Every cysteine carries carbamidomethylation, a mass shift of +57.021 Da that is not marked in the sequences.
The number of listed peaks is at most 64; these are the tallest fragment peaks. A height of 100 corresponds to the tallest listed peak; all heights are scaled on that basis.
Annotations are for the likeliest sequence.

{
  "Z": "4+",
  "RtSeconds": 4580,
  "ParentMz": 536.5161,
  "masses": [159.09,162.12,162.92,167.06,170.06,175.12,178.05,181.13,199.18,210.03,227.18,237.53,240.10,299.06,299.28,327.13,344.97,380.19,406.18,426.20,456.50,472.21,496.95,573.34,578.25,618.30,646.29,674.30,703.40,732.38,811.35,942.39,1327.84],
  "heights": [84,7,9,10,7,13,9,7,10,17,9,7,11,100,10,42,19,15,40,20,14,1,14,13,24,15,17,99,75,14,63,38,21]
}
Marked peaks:
m/z 674.30: b5
m/z 159.09: Imm-W
m/z 703.40: y6
m/z 811.35: b6
m/z 406.18: b6(2+)
m/z 942.39: b7
m/z 578.25: b9(2+)
Hits: {"RMEQEHMVNWVEQSVIK": 0.90}
PTMs: none
Precursor mass error: +0.1 ppm
Matched intensity: 49%
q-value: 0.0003
Observed mass: 2142.035 Da
Stretches of unproven order: R1-E5, V8-N9, W10-V11, E12-K17

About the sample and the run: Experimental condition: organism: Carassius carassius. Digested with trypsin. The measurements were made on Q Exactive.